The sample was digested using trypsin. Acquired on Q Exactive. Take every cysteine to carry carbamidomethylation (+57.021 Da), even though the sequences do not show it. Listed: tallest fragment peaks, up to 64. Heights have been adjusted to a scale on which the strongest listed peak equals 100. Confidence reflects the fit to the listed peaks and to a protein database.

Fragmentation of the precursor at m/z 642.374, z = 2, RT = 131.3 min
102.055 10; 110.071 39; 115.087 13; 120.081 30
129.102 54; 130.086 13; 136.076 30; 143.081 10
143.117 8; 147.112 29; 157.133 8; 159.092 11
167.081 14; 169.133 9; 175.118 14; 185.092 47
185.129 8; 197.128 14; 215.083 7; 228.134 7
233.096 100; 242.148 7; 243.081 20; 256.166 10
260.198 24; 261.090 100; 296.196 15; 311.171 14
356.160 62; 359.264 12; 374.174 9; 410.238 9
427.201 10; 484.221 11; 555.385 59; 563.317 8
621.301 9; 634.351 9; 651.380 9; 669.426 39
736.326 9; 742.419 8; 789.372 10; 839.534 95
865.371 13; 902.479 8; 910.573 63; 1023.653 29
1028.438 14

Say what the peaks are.
147.112 [y1], 260.198 [y2], 359.264 [y3], 555.385 [y5], 669.426 [y6], 839.534 [y8], 910.573 [y9], 1023.653 [y10], 261.090 [b2], 374.174 [b3], 129.102 [y1-H2O], 130.086 [y1-NH3], 243.081 [b2-H2O], 356.160 [b3-H2O], 427.201 [b4-H2O], 484.221 [b5-H2O], 102.055 [a1], 233.096 [a2], 157.133 [int. LA-CO], 169.133 [int. PV-CO], 185.129 [int. LA], 197.128 [int. PV], 228.134 [int. LN], 242.148 [int. LAG], 296.196 [int. PVV], 311.171 [int. NPV], 410.238 [int. NPVV]

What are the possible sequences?
EMLAGLNPVVIK - 0.99

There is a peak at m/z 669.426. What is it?
The peak at m/z 669.426 comes from y6, that is, the last 6 residues (NPVVIK), charge 1+.

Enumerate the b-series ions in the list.
b2 and b3.

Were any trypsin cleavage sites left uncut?
There are none.

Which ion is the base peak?
m/z 233.096 is labelled a2, which refers to the first 2 residues (EM), charge 1+, minus CO.